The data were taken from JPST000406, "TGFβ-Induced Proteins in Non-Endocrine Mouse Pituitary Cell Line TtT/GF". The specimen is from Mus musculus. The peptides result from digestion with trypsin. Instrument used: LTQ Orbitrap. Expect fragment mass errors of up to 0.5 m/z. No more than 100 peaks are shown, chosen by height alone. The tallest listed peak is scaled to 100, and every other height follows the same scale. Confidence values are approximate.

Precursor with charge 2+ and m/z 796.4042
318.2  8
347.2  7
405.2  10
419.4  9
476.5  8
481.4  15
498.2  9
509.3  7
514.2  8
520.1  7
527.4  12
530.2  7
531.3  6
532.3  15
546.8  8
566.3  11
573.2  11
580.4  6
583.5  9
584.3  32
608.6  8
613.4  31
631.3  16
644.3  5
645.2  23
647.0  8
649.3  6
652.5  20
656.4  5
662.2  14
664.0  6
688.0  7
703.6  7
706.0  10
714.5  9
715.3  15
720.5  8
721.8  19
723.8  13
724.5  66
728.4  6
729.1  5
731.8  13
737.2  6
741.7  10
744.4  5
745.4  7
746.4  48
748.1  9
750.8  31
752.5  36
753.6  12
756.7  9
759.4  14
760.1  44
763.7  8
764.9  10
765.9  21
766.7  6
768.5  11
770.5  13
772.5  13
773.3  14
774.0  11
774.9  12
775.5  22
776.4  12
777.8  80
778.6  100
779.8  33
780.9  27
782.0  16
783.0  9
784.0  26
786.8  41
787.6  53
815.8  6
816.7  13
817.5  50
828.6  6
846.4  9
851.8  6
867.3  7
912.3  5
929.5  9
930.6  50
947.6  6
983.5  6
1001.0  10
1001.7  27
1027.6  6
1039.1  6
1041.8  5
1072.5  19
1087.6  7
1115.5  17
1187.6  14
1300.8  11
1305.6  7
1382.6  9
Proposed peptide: C(cam)MLDAALATLNAHGK(+6)
ID confidence: 99%
Elemental formula: C60[13C]6H112N20O21S2
Precursor mass error: -1.0 ppm
Intensity explained: 28%
Bonds covered: 11 of 14
Order not shown by the fragments: C1-M2, N11-A12, G14-K15
Assigned peaks: 347.2 (y3) | 405.2 (b3) | 514.2 (y5-H2O) | 520.1 (b4) | 532.3 (y5) | 573.2 (b5-H2O) | 644.3 (b6-H2O) | 645.2 (y6) | 662.2 (b6) | 728.4 (y7-H2O) | 746.4 (y7) | 775.5 (b7) | 776.4 (b7 M+1) | 787.6 (p-H2O^2) | 817.5 (y8) | 828.6 (b8-H2O) | 846.4 (b8) | 929.5 (b9-H2O) | 930.6 (y9) | 947.6 (b9) | 1001.7 (y10) | 1072.5 (y11) | 1187.6 (y12) | 1300.8 (y13) | 1382.6 (b13)